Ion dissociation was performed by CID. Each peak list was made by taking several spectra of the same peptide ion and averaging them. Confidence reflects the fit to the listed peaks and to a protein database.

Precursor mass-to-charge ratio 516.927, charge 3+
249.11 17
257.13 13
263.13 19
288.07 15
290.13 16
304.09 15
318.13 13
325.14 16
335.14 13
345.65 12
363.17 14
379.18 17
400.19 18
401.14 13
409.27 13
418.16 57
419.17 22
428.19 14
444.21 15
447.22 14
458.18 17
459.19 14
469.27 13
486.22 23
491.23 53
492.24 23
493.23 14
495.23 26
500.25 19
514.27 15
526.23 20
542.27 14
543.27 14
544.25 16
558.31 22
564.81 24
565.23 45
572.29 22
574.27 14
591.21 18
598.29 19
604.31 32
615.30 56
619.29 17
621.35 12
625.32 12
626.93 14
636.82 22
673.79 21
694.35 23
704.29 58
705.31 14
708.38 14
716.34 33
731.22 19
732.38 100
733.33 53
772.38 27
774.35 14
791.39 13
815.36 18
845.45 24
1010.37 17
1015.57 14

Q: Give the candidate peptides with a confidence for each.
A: FEPC[Carbamidomethyl]GLIQLQGMR
Confidence in the match: confident

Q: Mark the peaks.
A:
mz,ion
704.29,b6
491.23,y4
604.31,y5
845.45,y7
636.82,y11^2
591.21,b5
444.21,internal C[Carbamidomethyl]GLI
363.17,y3
428.19,internal PC[Carbamidomethyl]GL
705.31,b6 isotope

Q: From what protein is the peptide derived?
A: Granule-bound starch synthase 1, chloroplastic/amyloplastic (WAXY, P04713), residues 480 to 492.

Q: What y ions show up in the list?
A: y3, y4, y5, y7 and y11.